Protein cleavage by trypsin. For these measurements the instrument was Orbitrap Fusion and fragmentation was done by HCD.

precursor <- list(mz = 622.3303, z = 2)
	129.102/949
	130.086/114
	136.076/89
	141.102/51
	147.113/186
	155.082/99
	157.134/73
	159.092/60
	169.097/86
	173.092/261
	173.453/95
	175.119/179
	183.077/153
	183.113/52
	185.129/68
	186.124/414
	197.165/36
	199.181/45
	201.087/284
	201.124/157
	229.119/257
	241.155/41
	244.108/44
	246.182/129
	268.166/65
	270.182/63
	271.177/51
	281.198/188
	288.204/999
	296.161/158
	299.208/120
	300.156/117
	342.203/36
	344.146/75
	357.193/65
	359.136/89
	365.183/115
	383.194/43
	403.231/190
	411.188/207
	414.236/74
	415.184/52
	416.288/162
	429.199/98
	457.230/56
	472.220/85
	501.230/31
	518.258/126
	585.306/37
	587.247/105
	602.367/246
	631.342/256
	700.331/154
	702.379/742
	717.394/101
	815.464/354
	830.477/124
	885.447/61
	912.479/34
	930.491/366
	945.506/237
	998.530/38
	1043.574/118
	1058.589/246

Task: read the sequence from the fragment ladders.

The uncharged mass of the precursor at m/z 622.3303 (2+) is 1242.646 Da.

Reading the y ions from the C-terminus, with water plus a proton (19.018) as the start:
y1 175.119: +156.101 = R
y2 288.204: +113.085 = L/I
y3 403.231: +115.027 = D
y4 518.258: +115.027 = D
y5 631.342: +113.084 = L/I
y6 702.379: +71.037 = A
y7 815.464: +113.085 = L/I
y8 930.491: +115.027 = D
y9 1043.574: +113.083 = L/I
MH+ - last y ion: 200.08 = a gap that could be A + E

We read the b series from the N-terminus, starting from a proton (1.007):
b2 201.087: +200.080 = a gap that could be A + E
b4 429.199: +228.112 = a gap that could be D + L/I, or E + V, or M + P

That gives {200.080}LDLALDDLR; these steps do not settle the rest. Leu and Ile weigh the same, so both are written L.

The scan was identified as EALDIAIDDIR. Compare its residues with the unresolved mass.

200.080: EA, 200.080 by calculation
Calculated mass 1242.646 Da; observed 1242.646 Da.

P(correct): 99%
Annotation:
m/z 157.13: int AL-CO
m/z 173.09: a2
m/z 175.12: y1
m/z 183.08: b2-H2O
m/z 185.13: int AL
m/z 201.09: b2
m/z 201.12: int LD-CO
m/z 229.12: int LD
m/z 271.18: y2-NH3
m/z 288.20: y2
m/z 296.16: b3-H2O
m/z 300.16: int ALD
m/z 342.20: int LDI
m/z 344.15: int IDD
m/z 403.23: y3
m/z 411.19: b4-H2O
m/z 415.18: int AIDD
m/z 429.20: b4
m/z 457.23: int IDDI
m/z 501.23: y4-NH3
m/z 518.26: y4
m/z 631.34: y5
m/z 702.38: y6
m/z 815.46: y7
m/z 912.48: y8-H2O
m/z 930.49: y8
m/z 1043.57: y9
Probably co-isolated: GKLDLDWGLVK [z=2] - y1 147.11, b2 186.12, y2 246.18, b3 299.21, b4 414.24, y4 416.29, y5 602.37, y6 717.39, y7 830.48, b8 885.45, y8 945.51, b9 998.53, y9 1058.59